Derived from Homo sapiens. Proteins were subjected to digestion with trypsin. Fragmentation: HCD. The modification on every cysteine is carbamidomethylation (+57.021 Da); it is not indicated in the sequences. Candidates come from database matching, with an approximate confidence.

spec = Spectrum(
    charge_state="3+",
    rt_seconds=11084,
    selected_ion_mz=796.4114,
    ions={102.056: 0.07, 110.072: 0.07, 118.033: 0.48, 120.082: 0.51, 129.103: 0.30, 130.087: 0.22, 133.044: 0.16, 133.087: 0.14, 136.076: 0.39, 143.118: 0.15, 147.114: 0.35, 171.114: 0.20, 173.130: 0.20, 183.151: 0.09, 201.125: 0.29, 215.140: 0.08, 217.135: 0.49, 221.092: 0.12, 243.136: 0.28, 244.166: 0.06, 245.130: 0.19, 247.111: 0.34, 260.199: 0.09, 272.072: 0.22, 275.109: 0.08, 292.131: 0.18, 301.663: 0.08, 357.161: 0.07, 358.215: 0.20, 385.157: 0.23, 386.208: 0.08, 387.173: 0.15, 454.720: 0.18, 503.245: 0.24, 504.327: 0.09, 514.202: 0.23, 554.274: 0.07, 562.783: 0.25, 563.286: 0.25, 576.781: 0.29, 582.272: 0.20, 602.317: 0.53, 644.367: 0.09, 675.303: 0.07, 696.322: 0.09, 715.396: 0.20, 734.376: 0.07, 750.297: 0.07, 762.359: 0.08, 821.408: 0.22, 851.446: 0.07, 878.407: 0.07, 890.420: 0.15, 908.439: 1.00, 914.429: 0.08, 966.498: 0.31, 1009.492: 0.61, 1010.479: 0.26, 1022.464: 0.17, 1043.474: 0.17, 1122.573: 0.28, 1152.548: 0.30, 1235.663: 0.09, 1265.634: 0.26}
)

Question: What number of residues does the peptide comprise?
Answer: Its length is 21 residues.

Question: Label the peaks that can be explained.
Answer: {"H immonium": 110.072, "F immonium": 120.082, "y1-H2O": 129.103, "y1-NH3": 130.087, "a1": 133.044, "AV-CO internal": 143.118, "y1": 147.114, "AV internal": 171.114, "LT internal": 215.140, "PF-CO internal": 217.135, "PF internal": 245.130, "y2": 260.199, "y5-NH3 2+": 301.663, "PFI internal": 358.215, "b8 2+": 454.720, "b9 2+": 503.245, "y4": 504.327, "b5-H2O": 563.286, "b10 2+": 576.781, "y5-NH3": 602.317, "y6": 734.376, "y7": 821.408, "b8-H2O": 890.420, "b8": 908.439, "y9": 1009.492, "y10": 1122.573, "b10": 1152.548, "y11": 1235.663, "b11": 1265.634}

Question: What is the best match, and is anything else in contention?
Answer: CIAVHPTQ[+0.9840]PFILTSSDDMLIK
Est. probability: 0.95

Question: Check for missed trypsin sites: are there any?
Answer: No site was missed.

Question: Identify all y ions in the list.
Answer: y1, y2, y4, y6, y7, y9, y10 and y11.